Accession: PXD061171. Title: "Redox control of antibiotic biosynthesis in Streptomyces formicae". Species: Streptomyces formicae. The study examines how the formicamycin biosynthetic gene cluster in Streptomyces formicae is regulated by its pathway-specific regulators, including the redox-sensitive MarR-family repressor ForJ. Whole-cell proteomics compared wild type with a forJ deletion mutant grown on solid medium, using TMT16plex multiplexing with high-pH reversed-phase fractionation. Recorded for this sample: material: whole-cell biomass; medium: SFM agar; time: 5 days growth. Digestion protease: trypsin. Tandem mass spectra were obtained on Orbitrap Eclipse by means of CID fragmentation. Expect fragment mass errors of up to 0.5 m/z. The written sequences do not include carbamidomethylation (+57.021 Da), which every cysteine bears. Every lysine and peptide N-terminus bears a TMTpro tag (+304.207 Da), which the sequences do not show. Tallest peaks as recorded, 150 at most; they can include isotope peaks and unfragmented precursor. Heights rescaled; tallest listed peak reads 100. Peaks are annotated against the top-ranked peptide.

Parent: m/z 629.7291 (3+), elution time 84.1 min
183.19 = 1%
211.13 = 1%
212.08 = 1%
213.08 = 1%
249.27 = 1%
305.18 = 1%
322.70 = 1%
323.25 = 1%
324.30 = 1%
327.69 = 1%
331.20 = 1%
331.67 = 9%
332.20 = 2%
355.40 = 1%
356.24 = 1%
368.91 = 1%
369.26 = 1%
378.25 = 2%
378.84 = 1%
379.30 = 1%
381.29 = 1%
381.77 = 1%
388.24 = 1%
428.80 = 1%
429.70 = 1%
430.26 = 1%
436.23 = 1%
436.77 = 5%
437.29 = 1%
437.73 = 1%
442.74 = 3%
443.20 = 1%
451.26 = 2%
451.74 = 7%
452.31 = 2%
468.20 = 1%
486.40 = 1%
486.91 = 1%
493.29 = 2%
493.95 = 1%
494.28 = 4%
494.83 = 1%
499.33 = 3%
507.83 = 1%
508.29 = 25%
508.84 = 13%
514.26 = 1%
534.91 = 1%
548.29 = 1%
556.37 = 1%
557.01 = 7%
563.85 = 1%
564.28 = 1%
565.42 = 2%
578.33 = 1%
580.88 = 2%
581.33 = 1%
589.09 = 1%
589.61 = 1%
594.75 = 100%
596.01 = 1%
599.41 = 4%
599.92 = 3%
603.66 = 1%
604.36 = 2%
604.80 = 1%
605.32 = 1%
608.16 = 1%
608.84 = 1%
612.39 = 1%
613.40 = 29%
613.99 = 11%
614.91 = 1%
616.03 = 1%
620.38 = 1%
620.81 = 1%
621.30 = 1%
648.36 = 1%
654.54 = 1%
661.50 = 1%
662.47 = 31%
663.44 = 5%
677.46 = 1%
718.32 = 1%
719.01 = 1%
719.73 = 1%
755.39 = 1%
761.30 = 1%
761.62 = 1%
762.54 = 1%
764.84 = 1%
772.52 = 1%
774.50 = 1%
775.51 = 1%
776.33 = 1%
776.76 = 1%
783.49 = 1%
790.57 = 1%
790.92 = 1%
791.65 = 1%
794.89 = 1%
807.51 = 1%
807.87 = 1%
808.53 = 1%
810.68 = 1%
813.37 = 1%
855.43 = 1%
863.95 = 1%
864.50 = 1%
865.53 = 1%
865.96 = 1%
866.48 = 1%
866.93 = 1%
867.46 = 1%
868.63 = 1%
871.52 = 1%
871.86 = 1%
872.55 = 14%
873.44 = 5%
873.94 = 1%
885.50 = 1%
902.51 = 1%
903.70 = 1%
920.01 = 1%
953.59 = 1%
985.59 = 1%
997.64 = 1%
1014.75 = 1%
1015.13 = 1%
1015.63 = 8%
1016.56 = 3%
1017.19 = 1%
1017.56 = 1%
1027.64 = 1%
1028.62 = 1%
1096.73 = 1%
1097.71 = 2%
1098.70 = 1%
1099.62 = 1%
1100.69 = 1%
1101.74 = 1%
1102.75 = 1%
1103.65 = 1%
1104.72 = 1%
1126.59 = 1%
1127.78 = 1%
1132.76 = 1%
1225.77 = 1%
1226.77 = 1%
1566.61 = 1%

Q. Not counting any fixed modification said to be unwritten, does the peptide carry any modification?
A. Modifications to report: none.

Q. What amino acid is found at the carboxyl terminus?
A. That is lysine (K).

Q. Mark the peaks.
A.
| m/z | ion |
|---|---|
| 331.67 | y(3)^2 |
| 436.77 | y(5)^2 |
| 442.74 | b(5)-H2O^2 |
| 451.26 | y(1) |
| 493.29 | y(6)^2 |
| 508.29 | b(6)^2 |
| 557.01 | b(7)^2 |
| 613.40 | b(8)^2 |
| 662.47 | y(3) |
| 663.44 | y(3) isotope |
| 872.55 | y(5) |
| 873.44 | y(5) isotope |
| 1015.63 | b(6) |
| 1016.56 | b(6) isotope |

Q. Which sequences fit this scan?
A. IVHTFLPIPNK (near certain, 99%)